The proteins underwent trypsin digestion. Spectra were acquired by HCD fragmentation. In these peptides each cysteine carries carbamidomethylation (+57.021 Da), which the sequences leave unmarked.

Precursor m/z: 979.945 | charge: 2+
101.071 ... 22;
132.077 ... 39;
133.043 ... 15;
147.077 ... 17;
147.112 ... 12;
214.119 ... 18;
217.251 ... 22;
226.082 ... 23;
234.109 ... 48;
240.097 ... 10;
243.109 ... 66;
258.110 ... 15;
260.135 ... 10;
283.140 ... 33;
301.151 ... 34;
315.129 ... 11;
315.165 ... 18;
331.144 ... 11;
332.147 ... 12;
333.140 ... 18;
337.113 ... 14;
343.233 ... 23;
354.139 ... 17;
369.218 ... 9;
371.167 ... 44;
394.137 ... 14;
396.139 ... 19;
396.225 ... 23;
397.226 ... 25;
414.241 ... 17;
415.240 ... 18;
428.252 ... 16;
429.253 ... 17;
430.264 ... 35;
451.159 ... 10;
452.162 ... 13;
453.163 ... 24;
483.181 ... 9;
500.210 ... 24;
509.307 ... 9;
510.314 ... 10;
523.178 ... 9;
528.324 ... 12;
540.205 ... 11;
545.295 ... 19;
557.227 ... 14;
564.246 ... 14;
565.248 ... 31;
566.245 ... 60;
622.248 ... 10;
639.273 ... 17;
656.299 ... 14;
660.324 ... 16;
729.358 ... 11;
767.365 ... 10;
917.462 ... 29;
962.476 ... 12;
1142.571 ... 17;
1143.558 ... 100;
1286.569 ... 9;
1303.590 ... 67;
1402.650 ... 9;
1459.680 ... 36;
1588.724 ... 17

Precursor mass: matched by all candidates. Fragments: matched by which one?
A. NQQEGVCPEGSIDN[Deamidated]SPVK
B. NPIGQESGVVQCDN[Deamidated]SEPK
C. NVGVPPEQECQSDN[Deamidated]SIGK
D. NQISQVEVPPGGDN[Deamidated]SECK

The answer is A, NQQEGVCPEGSIDN[Deamidated]SPVK.

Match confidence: high, 99%
Peak assignments:
1143.558 → y11
1303.590 → y12
243.109 → b2
371.167 → b3
1459.680 → y14
430.264 → y4
917.462 → y9
500.210 → b4
343.233 → y3
226.082 → b2-NH3
101.071 → Imm-Q
545.295 → y5
354.139 → b3-NH3
639.273 → b6-NH3
1588.724 → y15
660.324 → y6
258.110 → internal-QE
133.043 → Imm-C(cam)
557.227 → b5
656.299 → b6
147.112 → y1
315.129 → internal-QEG
540.205 → b5-NH3
240.097 → internal-QE-H2O
483.181 → b4-NH3
1286.569 → y12-NH3
1402.650 → y13